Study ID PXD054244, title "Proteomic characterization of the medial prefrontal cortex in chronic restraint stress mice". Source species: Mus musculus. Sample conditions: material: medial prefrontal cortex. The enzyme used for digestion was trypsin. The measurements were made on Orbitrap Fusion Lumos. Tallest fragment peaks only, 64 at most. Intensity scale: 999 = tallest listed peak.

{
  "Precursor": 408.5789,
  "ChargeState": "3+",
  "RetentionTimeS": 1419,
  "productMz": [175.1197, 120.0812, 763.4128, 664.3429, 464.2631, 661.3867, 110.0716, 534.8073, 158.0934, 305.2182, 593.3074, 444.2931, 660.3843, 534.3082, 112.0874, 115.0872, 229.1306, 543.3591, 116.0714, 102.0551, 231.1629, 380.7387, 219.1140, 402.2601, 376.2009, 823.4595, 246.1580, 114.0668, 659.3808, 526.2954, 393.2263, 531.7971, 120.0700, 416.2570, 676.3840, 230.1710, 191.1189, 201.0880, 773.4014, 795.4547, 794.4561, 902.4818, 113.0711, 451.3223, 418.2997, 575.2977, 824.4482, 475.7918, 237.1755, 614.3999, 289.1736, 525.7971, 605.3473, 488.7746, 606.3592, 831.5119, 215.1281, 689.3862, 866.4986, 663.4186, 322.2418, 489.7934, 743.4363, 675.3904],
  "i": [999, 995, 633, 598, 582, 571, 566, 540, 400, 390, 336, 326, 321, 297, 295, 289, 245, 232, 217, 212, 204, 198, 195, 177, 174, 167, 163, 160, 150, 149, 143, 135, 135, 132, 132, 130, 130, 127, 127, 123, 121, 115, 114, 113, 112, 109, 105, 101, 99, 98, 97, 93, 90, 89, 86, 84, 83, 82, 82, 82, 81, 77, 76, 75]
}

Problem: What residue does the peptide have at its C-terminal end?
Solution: Arginine, symbol R.

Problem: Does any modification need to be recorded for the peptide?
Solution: Yes, record a TMTpro tag on the N-terminus.

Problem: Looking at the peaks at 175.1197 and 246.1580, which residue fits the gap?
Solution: Gap of 71.0383 observed, consistent with residue mass 71.0371 for alanine (A).

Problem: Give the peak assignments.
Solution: 102.0551 immonium E; 112.0874 immonium R-NH3; 120.0812 immonium F; 158.0934 y(1)-NH3; 175.1197 y(1); 191.1189 int AF-CO; 201.0880 int AE; 219.1140 int AF; 229.1306 y(2)-NH3; 231.1629 b(1)^2; 246.1580 y(2); 305.2182 tag ion; 376.2009 y(3)-NH3; 380.7387 b(4)^2; 393.2263 y(3); 416.2570 b(5)^2; 464.2631 y(4); 489.7934 b(6)^2; 543.3591 b(2)-NH3; 575.2977 y(5)-H2O; 593.3074 y(5); 614.3999 b(3)-NH3; 664.3429 y(6); 743.4363 b(4)-NH3; 763.4128 y(7); 831.5119 b(5)

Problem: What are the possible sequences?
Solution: (tmtpro)-RVAEAFAR
Posterior probability: 99%

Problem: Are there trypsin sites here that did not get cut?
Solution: Missed sites: 1, after R1.

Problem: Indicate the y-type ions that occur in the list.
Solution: y1, y2, y3, y4, y5, y6 and y7.

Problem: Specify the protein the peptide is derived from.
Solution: Glycerol-3-phosphate dehydrogenase 1-like protein (Gpd1l, Q3ULJ0), residues 274 to 281.

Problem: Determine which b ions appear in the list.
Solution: b1, b4, b5 and b6.